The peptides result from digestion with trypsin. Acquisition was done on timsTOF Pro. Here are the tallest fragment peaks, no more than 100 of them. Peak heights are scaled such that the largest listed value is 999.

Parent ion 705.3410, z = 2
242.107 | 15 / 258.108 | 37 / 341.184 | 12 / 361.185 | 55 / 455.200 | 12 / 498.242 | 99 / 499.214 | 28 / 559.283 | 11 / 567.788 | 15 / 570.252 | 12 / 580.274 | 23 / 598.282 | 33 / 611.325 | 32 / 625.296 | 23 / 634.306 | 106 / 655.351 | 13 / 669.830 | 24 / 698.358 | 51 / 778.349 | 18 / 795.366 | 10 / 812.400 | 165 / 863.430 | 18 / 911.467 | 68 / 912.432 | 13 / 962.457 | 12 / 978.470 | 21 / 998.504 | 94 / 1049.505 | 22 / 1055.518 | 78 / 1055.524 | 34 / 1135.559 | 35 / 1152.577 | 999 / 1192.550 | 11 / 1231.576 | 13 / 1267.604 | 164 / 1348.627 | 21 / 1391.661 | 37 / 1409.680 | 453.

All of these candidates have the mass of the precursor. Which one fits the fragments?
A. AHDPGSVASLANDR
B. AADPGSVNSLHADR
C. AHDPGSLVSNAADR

Option B. Matched b and y ions: 1 for A, 17 for B and 4 for C.

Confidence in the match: 0.99
What each peak is:
y(3)	361.185
y(4)	498.242
y(5)	611.325
y(6)	698.358
y(7)	812.400
y(8)	911.467
y(9)	998.504
y(10)	1055.524
y(11)	1152.577
y(12)	1267.604
y(12)^2+	634.306
y(13)^2+	669.830
b(3)	258.108
b(6)	499.214
b(7)	598.282
b(10)	912.432
b(11)	1049.505
y(7)-17	795.366
y(11)-17	1135.559
y(11)-18^2+	567.788
y(12)-18^2+	625.296
b(7)-18	580.274
precursor	1409.680
PGSV internal	341.184